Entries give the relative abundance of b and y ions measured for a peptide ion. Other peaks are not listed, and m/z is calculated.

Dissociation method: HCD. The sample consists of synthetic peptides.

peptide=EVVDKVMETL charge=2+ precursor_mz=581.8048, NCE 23
• 132.102 (I=49) y1
• 229.118 (I=47) b2
• 233.150 (I=75) y2
• 328.187 (I=8) b3
• 362.192 (I=14) y3
• 467.749 (I=11) y8^2
• 516.258 (I=21) b9^2
• 517.284 (I=5) y9^2
• 592.301 (I=5) y5
• 670.377 (I=6) b6
• 720.396 (I=11) y6
• 801.417 (I=11) b7
• 835.423 (I=51) y7
• 930.460 (I=26) b8
• 934.491 (I=100) y8
• 1031.508 (I=22) b9

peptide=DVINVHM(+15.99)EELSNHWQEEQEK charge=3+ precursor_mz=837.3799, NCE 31
• 147.113 (I=26) y1
• 215.103 (I=100) b2
• 276.155 (I=14) y2
• 328.187 (I=36) b3
• 404.214 (I=12) y3
• 442.230 (I=40) b4
• 533.257 (I=20) y4
• 541.298 (I=19) b5
• 557.252 (I=23) y8^2
• 657.789 (I=8) y10^2
• 662.299 (I=32) y5
• 678.357 (I=17) b6
• 767.851 (I=11) b13^2
• 778.852 (I=9) y12^2
• 790.358 (I=33) y6
• 843.374 (I=10) y13^2
• 916.891 (I=22) y14^2
• 954.435 (I=27) b8
• 976.437 (I=60) y7
• 985.421 (I=53) y15^2
• 989.442 (I=10) b16^2
• 1034.955 (I=12) y16^2
• 1053.963 (I=13) b17^2
• 1083.478 (I=18) b9
• 1091.977 (I=14) y17^2
• 1113.496 (I=8) y8
• 1148.519 (I=9) y18^2
• 1196.562 (I=11) b10
• 1314.571 (I=15) y10
• 1397.637 (I=12) b12
• 1685.740 (I=8) y13

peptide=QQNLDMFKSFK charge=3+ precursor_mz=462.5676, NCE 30
• 147.113 (I=42) y1
• 255.158 (I=7) y4^2
• 257.124 (I=10) b2
• 294.181 (I=20) y2
• 328.692 (I=24) y5^2
• 371.167 (I=7) b3
• 381.213 (I=79) y3
• 394.212 (I=74) y6^2
• 451.726 (I=90) y7^2
• 484.251 (I=3) b4
• 508.268 (I=46) y8^2
• 509.308 (I=61) y4
• 565.289 (I=38) y9^2
• 599.278 (I=5) b5
• 620.295 (I=17) b10^2
• 629.318 (I=2) y10^2
• 656.377 (I=100) y5
• 787.417 (I=53) y6
• 877.387 (I=2) b7
• 902.444 (I=63) y7
• 1015.528 (I=7) y8

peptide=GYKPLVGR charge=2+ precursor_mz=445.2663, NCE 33
• 175.119 (I=12) y1
• 232.140 (I=2) y2
• 271.176 (I=4) y5^2
• 331.209 (I=3) y3
• 335.224 (I=5) y6^2
• 444.293 (I=5) y4
• 541.346 (I=100) y5
• 669.441 (I=7) y6

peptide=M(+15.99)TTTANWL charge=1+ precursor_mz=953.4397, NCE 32
• 249.090 (I=100) b2
• 318.181 (I=21) y2
• 350.138 (I=22) b3
• 451.186 (I=18) b4
• 522.223 (I=18) b5
• 636.266 (I=26) b6
• 822.345 (I=14) b7

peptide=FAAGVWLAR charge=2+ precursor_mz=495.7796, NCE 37
• 175.119 (I=47) y1
• 219.113 (I=44) b2
• 246.156 (I=8) y2
• 273.163 (I=3) y4^2
• 290.150 (I=4) b3
• 347.171 (I=4) b4
• 359.240 (I=14) y3
• 545.319 (I=55) y4
• 644.388 (I=13) y5
• 701.409 (I=52) y6
• 772.446 (I=100) y7
• 843.484 (I=37) y8

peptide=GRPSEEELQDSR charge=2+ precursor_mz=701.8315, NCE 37
• 175.119 (I=10) y1
• 214.130 (I=17) b2
• 262.151 (I=100) y2
• 377.178 (I=3) y3
• 393.175 (I=1) b7^2
• 505.237 (I=3) y4
• 527.257 (I=4) b5
• 595.270 (I=6) y10^2
• 618.321 (I=7) y5
• 656.300 (I=6) b6
• 747.363 (I=5) y6
• 785.342 (I=13) b7
• 876.406 (I=6) y7
• 898.427 (I=4) b8
• 1005.448 (I=4) y8
• 1026.485 (I=4) b9
• 1092.480 (I=7) y9
• 1141.512 (I=34) b10
• 1189.533 (I=21) y10

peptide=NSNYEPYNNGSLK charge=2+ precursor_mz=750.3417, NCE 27
• 147.113 (I=2) y1
• 202.082 (I=28) b2
• 260.197 (I=1) y2
• 316.125 (I=14) b3
• 404.250 (I=3) y4
• 446.730 (I=5) y8^2
• 479.188 (I=17) b4
• 518.293 (I=4) y5
• 608.231 (I=10) b5
• 632.336 (I=5) y6
• 649.804 (I=1) y11^2
• 795.400 (I=3) y7
• 892.452 (I=100) y8
• 1021.495 (I=25) y9
• 1184.558 (I=14) y10
• 1298.601 (I=5) y11

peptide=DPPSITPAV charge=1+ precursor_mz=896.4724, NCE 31
• 189.123 (I=5) y2
• 213.087 (I=36) b2
• 286.176 (I=52) y3
• 310.140 (I=22) b3
• 387.224 (I=44) y4
• 397.172 (I=31) b4
• 510.256 (I=21) b5
• 611.304 (I=100) b6
• 684.393 (I=7) y7
• 708.356 (I=2) b7
• 779.393 (I=5) b8
• 781.445 (I=10) y8

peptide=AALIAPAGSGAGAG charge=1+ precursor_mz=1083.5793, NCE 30
• 143.081 (I=1) b2
• 256.166 (I=27) b3
• 332.156 (I=2) y5
• 369.250 (I=19) b4
• 419.188 (I=3) y6
• 440.287 (I=10) b5
• 476.210 (I=12) y7
• 537.340 (I=3) b6
• 547.247 (I=4) y8
• 608.377 (I=2) b7
• 644.300 (I=100) y9
• 665.398 (I=4) b8
• 715.337 (I=26) y10
• 752.430 (I=2) b9
• 809.452 (I=3) b10
• 880.489 (I=2) b11

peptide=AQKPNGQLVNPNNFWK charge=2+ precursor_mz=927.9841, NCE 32
• 147.113 (I=16) y1
• 200.103 (I=67) b2
• 328.198 (I=5) b3
• 333.192 (I=36) y2
• 425.251 (I=4) b4
• 480.261 (I=19) y3
• 594.303 (I=19) y4
• 688.357 (I=5) b13^2
• 708.346 (I=9) y5
• 724.374 (I=12) b7
• 764.389 (I=7) y13^2
• 805.399 (I=100) y6
• 828.436 (I=39) y14^2
• 837.458 (I=6) b8
• 854.931 (I=5) b15^2
• 919.442 (I=73) y7
• 936.526 (I=9) b9
• 1018.510 (I=30) y8
• 1050.569 (I=20) b10
• 1131.595 (I=21) y9
• 1259.653 (I=5) y10
• 1261.665 (I=5) b12
• 1316.675 (I=14) y11
• 1375.708 (I=4) b13
• 1430.718 (I=10) y12
• 1527.770 (I=80) y13

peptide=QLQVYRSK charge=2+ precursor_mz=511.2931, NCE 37
• 147.113 (I=59) y1
• 234.145 (I=7) y2
• 242.150 (I=17) b2
• 370.208 (I=8) b3
• 438.240 (I=25) b7^2
• 553.309 (I=80) y4
• 652.378 (I=90) y5
• 780.436 (I=100) y6
• 875.473 (I=3) b7
• 893.520 (I=14) y7

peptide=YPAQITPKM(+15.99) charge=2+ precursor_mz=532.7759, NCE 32
• 166.053 (I=100) y1
• 261.123 (I=21) b2
• 294.148 (I=10) y2
• 332.160 (I=8) b3
• 367.199 (I=2) y6^2
• 391.201 (I=66) y3
• 451.244 (I=61) y8^2
• 460.219 (I=12) b4
• 492.249 (I=30) y4
• 573.303 (I=6) b5
• 605.333 (I=16) y5
• 674.351 (I=9) b6
• 733.391 (I=15) y6
• 804.428 (I=34) y7
• 901.481 (I=11) y8

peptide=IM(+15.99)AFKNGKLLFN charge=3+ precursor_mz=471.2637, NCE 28
• 133.061 (I=100) y1
• 261.127 (I=30) b2
• 280.129 (I=26) y2
• 304.167 (I=3) b5^2
• 332.164 (I=19) b3
• 361.189 (I=2) b6^2
• 393.213 (I=3) y3
• 403.232 (I=2) y7^2
• 453.747 (I=6) b8^2
• 467.279 (I=10) y8^2
• 479.232 (I=6) b4
• 506.297 (I=1) y4
• 510.289 (I=20) b9^2
• 540.814 (I=7) y9^2
• 566.831 (I=12) b10^2
• 576.332 (I=43) y10^2
• 607.327 (I=2) b5
• 634.392 (I=2) y5
• 640.365 (I=15) b11^2
• 649.850 (I=67) y11^2
• 691.414 (I=11) y6
• 805.457 (I=10) y7
• 906.487 (I=4) b8
• 933.552 (I=4) y8